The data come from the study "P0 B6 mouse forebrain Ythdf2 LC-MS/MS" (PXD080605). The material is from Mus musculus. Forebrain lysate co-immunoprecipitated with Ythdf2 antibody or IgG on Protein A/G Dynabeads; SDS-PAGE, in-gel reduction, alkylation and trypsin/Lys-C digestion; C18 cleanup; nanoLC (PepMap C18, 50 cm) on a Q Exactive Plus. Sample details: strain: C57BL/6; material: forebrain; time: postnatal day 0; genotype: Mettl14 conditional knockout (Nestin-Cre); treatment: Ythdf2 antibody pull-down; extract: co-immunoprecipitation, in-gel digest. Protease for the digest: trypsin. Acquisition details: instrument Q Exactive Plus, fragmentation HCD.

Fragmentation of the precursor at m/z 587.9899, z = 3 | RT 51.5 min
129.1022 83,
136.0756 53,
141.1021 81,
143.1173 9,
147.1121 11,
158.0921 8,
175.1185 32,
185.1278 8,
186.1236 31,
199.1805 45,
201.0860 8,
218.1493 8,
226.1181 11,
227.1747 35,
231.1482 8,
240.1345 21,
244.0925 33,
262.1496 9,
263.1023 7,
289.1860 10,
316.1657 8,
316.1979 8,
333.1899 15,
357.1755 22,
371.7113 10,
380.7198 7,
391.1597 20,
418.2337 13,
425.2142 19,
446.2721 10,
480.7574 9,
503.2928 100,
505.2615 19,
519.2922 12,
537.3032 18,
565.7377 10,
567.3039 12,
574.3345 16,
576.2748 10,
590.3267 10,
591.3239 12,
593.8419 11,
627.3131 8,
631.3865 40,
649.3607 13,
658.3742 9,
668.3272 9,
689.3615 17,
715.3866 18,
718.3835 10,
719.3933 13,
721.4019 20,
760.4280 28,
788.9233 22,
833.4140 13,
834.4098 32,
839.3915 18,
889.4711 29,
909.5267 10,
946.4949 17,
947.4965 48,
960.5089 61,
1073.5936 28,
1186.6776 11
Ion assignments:
175.1185 → y1
446.2721 → y4
503.2928 → y5
631.3865 → y6
316.1979 → y6²⁺
760.4280 → y7
380.7198 → y7²⁺
889.4711 → y8
960.5089 → y9
480.7574 → y9²⁺
1073.5936 → y10
537.3032 → y10²⁺
1186.6776 → y11
593.8419 → y11²⁺
788.9233 → y14²⁺
186.1236 → b1
333.1899 → b2
576.2748 → b4
689.3615 → b5
715.3866 → b12²⁺
158.0921 → y1-NH3
371.7113 → y7-H2O²⁺
649.3607 → y12-NH3²⁺
316.1657 → b2-NH3
185.1278 → internal LA
199.1805 → internal LL-CO
201.0860 → internal AE
227.1747 → internal LL
244.0925 → internal DQ
263.1023 → internal FD
357.1755 → internal DQL
391.1597 → internal FDQ
Proposed sequence: [+57.0215]-KFDQLLAEEKGISAR
ID confidence: 0.75
Lower-ranked matches: K[+57.0215]FDQLLAEEKGISAR (0.10)
Measured neutral mass: 1760.948 Da